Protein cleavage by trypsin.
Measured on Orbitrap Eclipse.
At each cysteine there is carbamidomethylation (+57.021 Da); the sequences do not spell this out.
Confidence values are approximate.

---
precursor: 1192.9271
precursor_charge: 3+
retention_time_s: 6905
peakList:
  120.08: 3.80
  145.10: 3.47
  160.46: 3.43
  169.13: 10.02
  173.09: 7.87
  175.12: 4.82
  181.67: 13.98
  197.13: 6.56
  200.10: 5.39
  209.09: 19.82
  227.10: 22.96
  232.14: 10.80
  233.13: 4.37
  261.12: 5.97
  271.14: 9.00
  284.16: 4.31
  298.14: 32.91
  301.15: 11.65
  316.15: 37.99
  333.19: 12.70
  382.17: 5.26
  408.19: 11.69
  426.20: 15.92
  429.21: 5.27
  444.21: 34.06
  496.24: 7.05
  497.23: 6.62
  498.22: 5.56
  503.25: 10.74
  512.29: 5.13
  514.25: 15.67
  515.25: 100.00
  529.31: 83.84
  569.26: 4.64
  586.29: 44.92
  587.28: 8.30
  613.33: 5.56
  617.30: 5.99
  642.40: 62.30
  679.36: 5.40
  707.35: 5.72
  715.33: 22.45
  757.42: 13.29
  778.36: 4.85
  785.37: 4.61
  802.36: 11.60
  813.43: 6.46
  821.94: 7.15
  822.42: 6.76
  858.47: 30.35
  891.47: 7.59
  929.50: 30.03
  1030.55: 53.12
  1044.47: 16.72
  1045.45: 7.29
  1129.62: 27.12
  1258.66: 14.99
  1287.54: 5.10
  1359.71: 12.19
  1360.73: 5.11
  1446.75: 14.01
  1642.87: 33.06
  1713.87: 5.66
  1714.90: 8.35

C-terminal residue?
Arginine, i.e. R.

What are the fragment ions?
175.12: y1
232.14: y2
333.19: y3
529.31: y5
642.40: y6
757.42: y7
858.47: y8
929.50: y9
1030.55: y10
1129.62: y11
1258.66: y12
1359.71: y13
1446.75: y14
1642.87: y16
821.94: y16^2
316.15: b3
444.21: b4
515.25: b5
586.29: b6
715.33: b7
802.36: b8
1044.47: b10
512.29: y5-NH3
813.43: y16-NH3^2
227.10: b2-H2O
298.14: b3-H2O
426.20: b4-H2O
497.23: b5-H2O
498.22: b5-NH3
569.26: b6-NH3
1287.54: b12-NH3
145.10: int TA-CO
169.13: int PV-CO
173.09: int TA
197.13: int PV
200.10: int AQ
261.12: int PY
271.14: int AQA
284.16: int PVS
301.15: int TAQ
503.25: int PYLE
514.25: int PVSTE
120.08: Imm-F

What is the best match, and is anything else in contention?
[Acetyl]-TTAQAAESQNPYLEGFLAPVSTEVTATDLPVTGR (prob. 0.99)

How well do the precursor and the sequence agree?
Calculated m/z 1192.9283 implies an error of -1.0 ppm.

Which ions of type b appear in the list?
b3, b4, b5, b6, b7, b8 and b10.

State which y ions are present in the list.
y1, y2, y3, y5, y6, y7, y8, y9, y10, y11, y12, y13, y14 and y16.